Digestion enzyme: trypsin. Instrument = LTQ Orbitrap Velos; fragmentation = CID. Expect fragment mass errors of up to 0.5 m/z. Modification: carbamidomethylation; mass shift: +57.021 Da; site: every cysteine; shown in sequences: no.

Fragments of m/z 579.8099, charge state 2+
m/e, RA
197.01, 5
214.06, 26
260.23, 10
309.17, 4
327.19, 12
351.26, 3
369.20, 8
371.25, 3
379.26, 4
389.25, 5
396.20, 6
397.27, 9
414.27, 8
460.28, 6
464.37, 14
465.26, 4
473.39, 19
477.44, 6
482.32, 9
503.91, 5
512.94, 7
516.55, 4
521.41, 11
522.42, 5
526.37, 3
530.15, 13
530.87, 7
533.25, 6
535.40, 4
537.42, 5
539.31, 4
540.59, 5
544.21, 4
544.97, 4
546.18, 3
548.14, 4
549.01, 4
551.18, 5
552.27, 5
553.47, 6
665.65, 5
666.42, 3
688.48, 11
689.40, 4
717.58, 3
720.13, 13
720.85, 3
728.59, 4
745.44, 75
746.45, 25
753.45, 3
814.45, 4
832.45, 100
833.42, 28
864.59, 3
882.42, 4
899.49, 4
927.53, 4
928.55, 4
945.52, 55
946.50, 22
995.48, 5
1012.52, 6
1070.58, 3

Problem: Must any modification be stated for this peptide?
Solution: Modifications to report: none.

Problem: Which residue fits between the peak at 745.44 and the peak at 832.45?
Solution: The spacing comes out at 87.01. That corresponds to serine (S), residue mass 87.03.

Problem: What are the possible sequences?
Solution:
1) VNLSGNNAEIK	99%

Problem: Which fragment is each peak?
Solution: 214.06 is b2, 260.23 is y2, 309.17 is b3-H2O, 327.19 is b3, 371.25 is y3-H2O, 389.25 is y3, 396.20 is b4-H2O, 397.27 is b4-NH3, 414.27 is b4, 460.28 is y4, 464.37 is y9-H2O^2, 473.39 is y9^2, 521.41 is y10-H2O^2, 530.15 is y10^2, 688.48 is y6, 689.40 is y6 iso1, 745.44 is y7, 746.45 is y7 iso1, 753.45 is b8-NH3, 814.45 is y8-H2O, 832.45 is y8, 833.42 is y8 iso1, 882.42 is b9-NH3, 899.49 is b9, 927.53 is y9-H2O, 945.52 is y9, 946.50 is y9 iso1, 995.48 is b10-NH3, 1012.52 is b10